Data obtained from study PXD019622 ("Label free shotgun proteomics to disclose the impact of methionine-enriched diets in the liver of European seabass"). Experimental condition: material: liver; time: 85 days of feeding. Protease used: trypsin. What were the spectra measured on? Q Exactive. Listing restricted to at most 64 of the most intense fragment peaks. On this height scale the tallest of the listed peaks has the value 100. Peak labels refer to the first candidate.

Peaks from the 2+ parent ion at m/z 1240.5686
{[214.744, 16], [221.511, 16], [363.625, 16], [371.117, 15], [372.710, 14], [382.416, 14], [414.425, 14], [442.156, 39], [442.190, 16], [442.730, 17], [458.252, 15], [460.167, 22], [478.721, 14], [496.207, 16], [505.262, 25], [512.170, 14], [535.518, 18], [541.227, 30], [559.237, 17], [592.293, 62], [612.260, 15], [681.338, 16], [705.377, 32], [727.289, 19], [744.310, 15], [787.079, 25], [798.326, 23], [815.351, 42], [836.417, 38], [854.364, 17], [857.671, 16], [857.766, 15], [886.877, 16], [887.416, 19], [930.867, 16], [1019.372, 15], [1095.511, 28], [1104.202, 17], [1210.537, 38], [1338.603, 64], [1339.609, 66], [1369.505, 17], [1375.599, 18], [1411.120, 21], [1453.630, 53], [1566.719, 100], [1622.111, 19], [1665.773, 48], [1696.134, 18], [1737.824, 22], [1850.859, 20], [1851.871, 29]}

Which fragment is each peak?
505.262: y5
592.293: y6 +S
705.377: y7 +L
836.417: y8 +M
1095.511: y10 +C(cam)V
1210.537: y11 +D
1338.603: y13 +GA
1453.630: y14 +D
1566.719: y15 +L
1665.773: y16 +V
1850.859: y18 +NA
460.167: b5
559.237: b6 +V
744.310: b8 +AN
815.351: b9 +A
442.156: b5-H2O
541.227: b6-H2O
612.260: b7-H2O
727.289: b8-NH3
798.326: b9-NH3
1339.609: y13 13C
1851.871: y18 13C

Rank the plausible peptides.
AEGSDVANAVLDGADC(cam)VMLSGETAK - 99%

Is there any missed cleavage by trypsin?
No missed cleavages.

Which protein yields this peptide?
Pyruvate kinase (pklr, A0A8C4E580), residues 458 to 482 (other genes whose proteins hold it: 1).